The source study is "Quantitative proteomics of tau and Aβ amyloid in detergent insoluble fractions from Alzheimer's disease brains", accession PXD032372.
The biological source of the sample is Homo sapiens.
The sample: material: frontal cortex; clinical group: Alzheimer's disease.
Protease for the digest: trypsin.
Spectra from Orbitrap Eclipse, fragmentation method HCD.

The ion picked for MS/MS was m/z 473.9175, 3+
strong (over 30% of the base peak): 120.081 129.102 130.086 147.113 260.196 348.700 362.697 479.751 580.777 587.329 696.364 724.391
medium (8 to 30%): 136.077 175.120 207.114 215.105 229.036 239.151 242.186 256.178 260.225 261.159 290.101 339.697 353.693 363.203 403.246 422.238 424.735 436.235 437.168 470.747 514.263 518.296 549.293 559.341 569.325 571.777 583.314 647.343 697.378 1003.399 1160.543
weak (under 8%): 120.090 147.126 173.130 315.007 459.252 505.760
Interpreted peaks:
mz,ion
147.113,y1
260.196,y2
549.293,y5
696.364,y6
256.178,b2
403.246,b3
587.329,b5
724.391,b6
362.697,b6^2
436.235,b7^2
479.751,b8^2
1160.543,b10
580.777,b10^2
129.102,y1-18
130.086,y1-17
242.186,y2-18
239.151,b2-17
120.081,b2-17^2
569.325,b5-18
353.693,b6-18^2
470.747,b8-18^2
514.263,b9-18^2
571.777,b10-18^2
290.101,internal SSD
437.168,internal FSSD
Ranking: {"VRFPSHFSSDLK": 0.99}
Intensity explained: 73% | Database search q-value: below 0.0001